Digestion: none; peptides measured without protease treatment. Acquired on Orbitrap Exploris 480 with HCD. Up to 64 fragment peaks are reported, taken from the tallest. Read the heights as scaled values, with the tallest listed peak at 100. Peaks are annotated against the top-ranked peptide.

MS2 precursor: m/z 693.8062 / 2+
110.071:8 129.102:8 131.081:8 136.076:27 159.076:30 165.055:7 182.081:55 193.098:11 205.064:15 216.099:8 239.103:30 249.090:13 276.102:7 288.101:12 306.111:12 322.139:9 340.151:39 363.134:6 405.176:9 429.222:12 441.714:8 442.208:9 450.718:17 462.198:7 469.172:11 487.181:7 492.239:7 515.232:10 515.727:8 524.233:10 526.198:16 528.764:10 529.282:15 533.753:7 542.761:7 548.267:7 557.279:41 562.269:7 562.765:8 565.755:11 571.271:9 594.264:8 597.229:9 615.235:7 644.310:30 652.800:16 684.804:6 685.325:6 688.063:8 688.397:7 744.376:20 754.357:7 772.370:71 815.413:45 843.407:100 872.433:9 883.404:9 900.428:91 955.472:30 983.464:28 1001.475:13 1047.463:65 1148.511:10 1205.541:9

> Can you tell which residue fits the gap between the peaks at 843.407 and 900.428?
Between the peaks lies a gap of 57.021, matching glycine (G), for which the residue mass is 57.021.

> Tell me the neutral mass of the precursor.
First m/z − 1.00728, then × 2: 1385.598 Da.

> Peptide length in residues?
The peptide has 14 residues.

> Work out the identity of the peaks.
182.081 (y1+), 239.103 (y2+), 340.151 (y3+), 487.181 (y4+), 159.076 (b2+), 429.222 (b4+), 557.279 (b6+), 644.310 (b7+), 772.370 (b8+), 843.407 (b9+), 900.428 (b10+), 450.718 (b10++), 1047.463 (b11+), 524.233 (b11++), 1148.511 (b12+), 1205.541 (b13+), 322.139 (y3-H2O+), 469.172 (y4-H2O+), 526.198 (y5-H2O+), 597.229 (y6-H2O+), 754.357 (b8-H2O+), 883.404 (b10-NH3+), 441.714 (b10-H2O++), 442.208 (b10-NH3++), 983.464 (b11-CH4SO+), 515.232 (b11-H2O++), 515.727 (b11-NH3++), 565.755 (b12-H2O++), 594.264 (b13-H2O++), 131.081 (a2+), 529.282 (a6+), 744.376 (a8+), 815.413 (a9+), 872.433 (a10+), 684.804 (prec-H2O++), 205.064 (internal GM[Oxidation]), 216.099 (internal TN), 249.090 (internal M[Oxidation]T), 276.102 (internal AGM[Oxidation]), 288.101 (internal GM[Oxidation]T-H2O), 306.111 (internal GM[Oxidation]T), 363.134 (internal GM[Oxidation]TG), 136.076 (imm(Y))

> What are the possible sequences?
GTNRGASQAGM[Oxidation]TGY (confidence 99%)